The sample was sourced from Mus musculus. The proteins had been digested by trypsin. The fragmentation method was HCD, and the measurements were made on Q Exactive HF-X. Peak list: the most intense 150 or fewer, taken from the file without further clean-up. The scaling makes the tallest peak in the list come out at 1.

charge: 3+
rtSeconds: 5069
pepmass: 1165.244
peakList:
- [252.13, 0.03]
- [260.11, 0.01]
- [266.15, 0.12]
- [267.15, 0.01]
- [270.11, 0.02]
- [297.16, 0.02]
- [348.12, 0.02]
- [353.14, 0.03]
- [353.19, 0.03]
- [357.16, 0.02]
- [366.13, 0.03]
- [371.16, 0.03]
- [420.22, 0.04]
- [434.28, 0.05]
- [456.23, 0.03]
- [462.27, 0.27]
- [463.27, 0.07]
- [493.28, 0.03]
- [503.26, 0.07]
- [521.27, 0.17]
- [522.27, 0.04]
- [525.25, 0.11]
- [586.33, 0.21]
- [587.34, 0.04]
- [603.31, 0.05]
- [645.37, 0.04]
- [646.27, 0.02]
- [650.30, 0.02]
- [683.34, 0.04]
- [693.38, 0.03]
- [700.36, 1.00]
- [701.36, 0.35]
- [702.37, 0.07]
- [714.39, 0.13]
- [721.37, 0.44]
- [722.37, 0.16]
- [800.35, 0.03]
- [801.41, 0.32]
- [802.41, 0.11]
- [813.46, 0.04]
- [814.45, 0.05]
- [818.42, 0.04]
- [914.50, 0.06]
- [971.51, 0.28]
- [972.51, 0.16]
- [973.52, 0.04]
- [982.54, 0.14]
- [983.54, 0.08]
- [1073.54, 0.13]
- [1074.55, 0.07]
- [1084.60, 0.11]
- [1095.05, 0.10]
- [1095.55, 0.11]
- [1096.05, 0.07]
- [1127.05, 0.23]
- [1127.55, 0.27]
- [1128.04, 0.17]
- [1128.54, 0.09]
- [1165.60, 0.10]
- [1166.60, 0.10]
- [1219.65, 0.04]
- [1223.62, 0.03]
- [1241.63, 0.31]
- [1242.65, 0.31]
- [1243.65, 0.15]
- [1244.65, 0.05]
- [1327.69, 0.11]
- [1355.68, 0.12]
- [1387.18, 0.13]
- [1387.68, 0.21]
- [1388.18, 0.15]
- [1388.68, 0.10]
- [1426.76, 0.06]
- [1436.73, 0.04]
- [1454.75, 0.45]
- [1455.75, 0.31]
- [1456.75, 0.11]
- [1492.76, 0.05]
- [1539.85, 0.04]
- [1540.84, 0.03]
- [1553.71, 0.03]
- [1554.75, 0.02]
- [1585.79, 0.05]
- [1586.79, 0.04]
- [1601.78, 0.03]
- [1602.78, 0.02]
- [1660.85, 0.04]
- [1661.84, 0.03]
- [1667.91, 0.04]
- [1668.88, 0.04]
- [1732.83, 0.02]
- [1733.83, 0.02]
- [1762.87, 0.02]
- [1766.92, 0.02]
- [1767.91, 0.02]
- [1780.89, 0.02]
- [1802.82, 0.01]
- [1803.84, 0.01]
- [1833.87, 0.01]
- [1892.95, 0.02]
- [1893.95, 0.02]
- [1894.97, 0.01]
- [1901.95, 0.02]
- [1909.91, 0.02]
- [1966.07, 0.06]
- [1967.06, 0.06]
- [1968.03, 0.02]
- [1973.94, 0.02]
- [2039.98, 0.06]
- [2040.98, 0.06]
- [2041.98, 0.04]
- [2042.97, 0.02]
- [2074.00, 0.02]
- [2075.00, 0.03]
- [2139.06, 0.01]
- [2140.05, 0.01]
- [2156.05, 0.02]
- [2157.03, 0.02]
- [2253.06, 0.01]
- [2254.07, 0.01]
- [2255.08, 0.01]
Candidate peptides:
1. GAMPPAPVPPGTPAPPGPATMM[Oxidation]PDGTLGLTPPTTER | 55%
2. GAMPPAPVPPGTPAPPGPATM[Oxidation]MPDGTLGLTPPTTER | 40%
Positional isomers that this scan does not fully resolve.
From protein: Non-POU domain-containing octamer-binding protein (Nono, Q99K48) | Taxon: Mus musculus
Ions assigned for the first candidate: {"603.31": "y(5)", "700.36": "y(6)", "801.41": "y(7)", "914.50": "y(8)", "971.51": "y(9)", "1084.60": "y(10)", "1454.75": "y(14)", "1601.78": "y(15)", "1732.83": "y(16)", "1833.87": "y(17)", "2156.05": "y(21)", "1127.05": "y(22)++", "1387.18": "y(28)++", "260.11": "b(3)", "357.16": "b(4)", "525.25": "b(6)", "721.37": "b(8)", "818.42": "b(9)", "1073.54": "b(12)", "1241.63": "b(14)", "1492.76": "b(17)", "1660.85": "b(19)", "1892.95": "b(21)", "2039.98": "b(22)", "683.34": "y(6)-NH3", "1095.05": "y(22)-CH4SO++", "1223.62": "b(14)-H2O", "693.38": "a(8)", "252.13": "int PPG", "266.15": "int PPA", "270.11": "int PDG", "371.16": "int PDGT", "420.22": "int PAPPG", "462.27": "int PPAPV", "521.27": "int PPGTPA", "267.15": "int PPA M+1", "463.27": "int PPAPV M+1", "522.27": "int PPGTPA M+1", "701.36": "y(6) M+1", "702.37": "y(6) M+2", "722.37": "b(8) M+1", "802.41": "y(7) M+1", "972.51": "y(9) M+1", "973.52": "y(9) M+2", "1074.55": "b(12) M+1", "1095.55": "y(22)-CH4SO++ M+1", "1096.05": "y(22)-CH4SO++ M+2", "1127.55": "y(22)++ M+1", "1128.04": "y(22)++ M+2", "1128.54": "y(22)++ M+3", "1387.68": "y(28)++ M+1", "1388.18": "y(28)++ M+2", "1388.68": "y(28)++ M+3", "1455.75": "y(14) M+1", "1456.75": "y(14) M+2", "1602.78": "y(15) M+1", "1661.84": "b(19) M+1", "1733.83": "y(16) M+1", "1893.95": "b(21) M+1", "2040.98": "b(22) M+1", "2041.98": "b(22) M+2", "2042.97": "b(22) M+3"}